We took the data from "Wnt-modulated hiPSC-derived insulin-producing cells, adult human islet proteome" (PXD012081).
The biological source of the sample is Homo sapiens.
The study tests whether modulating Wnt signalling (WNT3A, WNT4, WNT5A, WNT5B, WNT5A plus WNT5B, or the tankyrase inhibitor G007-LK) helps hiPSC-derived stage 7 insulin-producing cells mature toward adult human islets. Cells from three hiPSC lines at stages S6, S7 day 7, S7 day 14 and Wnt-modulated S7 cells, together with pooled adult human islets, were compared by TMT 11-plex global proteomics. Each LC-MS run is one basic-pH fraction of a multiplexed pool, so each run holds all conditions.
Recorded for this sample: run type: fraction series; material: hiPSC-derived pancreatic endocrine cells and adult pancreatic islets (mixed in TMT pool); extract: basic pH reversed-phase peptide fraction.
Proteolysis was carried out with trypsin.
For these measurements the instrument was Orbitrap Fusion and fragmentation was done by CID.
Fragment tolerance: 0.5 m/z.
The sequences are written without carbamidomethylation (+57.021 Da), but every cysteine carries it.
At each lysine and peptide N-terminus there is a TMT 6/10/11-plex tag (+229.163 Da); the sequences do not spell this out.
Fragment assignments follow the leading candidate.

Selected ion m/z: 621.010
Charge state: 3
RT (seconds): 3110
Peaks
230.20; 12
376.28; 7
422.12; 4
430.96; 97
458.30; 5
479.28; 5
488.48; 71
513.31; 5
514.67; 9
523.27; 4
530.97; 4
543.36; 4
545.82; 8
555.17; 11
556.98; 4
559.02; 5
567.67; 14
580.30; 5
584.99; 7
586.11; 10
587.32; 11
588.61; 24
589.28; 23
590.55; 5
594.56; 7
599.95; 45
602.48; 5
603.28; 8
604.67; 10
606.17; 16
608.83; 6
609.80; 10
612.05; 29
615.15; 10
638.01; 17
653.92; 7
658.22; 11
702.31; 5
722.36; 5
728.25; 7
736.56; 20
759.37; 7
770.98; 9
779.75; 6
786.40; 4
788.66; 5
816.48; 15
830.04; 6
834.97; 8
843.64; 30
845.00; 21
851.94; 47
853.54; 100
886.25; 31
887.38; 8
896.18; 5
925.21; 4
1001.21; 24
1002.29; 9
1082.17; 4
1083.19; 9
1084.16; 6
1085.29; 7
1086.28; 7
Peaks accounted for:
430.96	y5^2
488.48	y6^2
545.82	y7^2
602.48	y8^2
638.01	y9^2
702.31	y10^2
759.37	y11^2
458.30	b2
587.32	b3
658.22	b4
886.25	b6
1001.21	b7
736.56	b9^2
779.75	b10^2
843.64	b11^2
770.98	b10-H2O^2
615.15	prec-H2O^3
887.38	b6 isotope
1002.29	b7 isotope
Likeliest peptide: NNEALDDLKSQR
Match confidence: high, 99%
Other contenders: none close
Modifications: only the fixed ones
Elemental formula: C72[13C]8H135N21[15N]2O27
Matched intensity: 40%
Cleavages seen: 10 of 11
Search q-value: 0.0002
Source protein: Endoplasmic reticulum junction formation protein lunapark (LNPK, Q9C0E8)
Measured neutral mass: 1860.008 Da
Order taken from the database: L8-K9